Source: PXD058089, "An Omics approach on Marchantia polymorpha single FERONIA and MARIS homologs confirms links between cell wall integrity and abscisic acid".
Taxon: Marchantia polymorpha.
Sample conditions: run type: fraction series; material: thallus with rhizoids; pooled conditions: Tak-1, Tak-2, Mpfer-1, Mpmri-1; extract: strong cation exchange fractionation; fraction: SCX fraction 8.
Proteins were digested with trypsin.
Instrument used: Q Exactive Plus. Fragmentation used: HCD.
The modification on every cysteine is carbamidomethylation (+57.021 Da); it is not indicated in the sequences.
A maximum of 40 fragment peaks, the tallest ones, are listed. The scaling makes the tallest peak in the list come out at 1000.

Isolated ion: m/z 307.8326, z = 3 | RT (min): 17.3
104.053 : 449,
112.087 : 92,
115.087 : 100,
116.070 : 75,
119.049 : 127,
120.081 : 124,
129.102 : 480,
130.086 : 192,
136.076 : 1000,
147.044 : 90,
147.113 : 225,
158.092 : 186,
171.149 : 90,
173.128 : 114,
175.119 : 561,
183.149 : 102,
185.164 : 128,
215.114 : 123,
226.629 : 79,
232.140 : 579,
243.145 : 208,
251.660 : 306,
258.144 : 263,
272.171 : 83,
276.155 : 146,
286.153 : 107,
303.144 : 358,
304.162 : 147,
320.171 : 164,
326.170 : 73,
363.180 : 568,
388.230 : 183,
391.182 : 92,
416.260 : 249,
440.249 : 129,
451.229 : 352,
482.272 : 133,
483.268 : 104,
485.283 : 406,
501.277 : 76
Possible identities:
  KLDTTMGR (low, 60%)
  KIDTTMGR (very low, 30%)
Leucine and isoleucine cannot be told apart here.
Precursor neutral mass: 920.476 Da
Fragment matches, assuming the first:
ion	m/z
y1	175.119
y2	232.140
y3	363.180
y1-NH3	158.092
y2-NH3	215.114
b4-H2O	440.249
Imm-M	104.053
Imm-R-NH3	112.087